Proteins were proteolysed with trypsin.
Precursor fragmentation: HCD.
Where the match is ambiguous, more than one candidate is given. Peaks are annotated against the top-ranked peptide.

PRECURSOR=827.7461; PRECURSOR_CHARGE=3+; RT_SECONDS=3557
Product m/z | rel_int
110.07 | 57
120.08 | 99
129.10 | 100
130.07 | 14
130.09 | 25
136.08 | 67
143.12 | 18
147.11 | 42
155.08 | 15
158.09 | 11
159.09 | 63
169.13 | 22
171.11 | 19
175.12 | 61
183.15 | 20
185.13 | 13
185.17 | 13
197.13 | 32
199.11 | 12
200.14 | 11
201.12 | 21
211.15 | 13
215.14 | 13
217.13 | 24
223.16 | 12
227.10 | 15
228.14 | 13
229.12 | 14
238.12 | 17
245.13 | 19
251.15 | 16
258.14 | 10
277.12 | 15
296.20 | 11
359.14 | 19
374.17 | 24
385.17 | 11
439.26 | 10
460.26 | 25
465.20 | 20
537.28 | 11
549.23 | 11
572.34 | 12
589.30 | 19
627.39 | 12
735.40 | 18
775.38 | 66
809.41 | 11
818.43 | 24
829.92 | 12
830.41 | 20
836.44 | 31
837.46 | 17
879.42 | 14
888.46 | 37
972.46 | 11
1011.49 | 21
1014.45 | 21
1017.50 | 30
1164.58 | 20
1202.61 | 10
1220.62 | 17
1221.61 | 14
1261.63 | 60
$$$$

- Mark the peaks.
    175.12 y1
  460.26 y4
  589.30 y5
  775.38 y6
  888.46 y7
  1017.50 y8
  1164.58 y9
  1261.63 y10
  251.15 b2
  572.34 b5
  735.40 b6
  836.44 b7
  1220.62 b11
  1011.49 b17²⁺
  158.09 y1-NH3
  818.43 b7-H2O
  537.28 b10-H2O²⁺
  1202.61 b11-H2O
  223.16 a2
  143.12 int GL-CO
  155.08 int PG
  171.11 int GL
  199.11 int TP
  201.12 int LD-CO
  217.13 int PF-CO
  227.10 int EP
  229.12 int LD
  245.13 int PF
  277.12 int FE
  374.17 int EPF
  385.17 int PGTE
  110.07 imm. H
  120.08 imm. F
  136.08 imm. Y
  159.09 imm. W

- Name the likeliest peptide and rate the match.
  HILHAYTPGTEPFEIWEGLDR
How sure: high

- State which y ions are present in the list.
  y1, y4, y5, y6, y7, y8, y9 and y10.

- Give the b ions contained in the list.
  b2, b5, b6, b7, b11 and b17.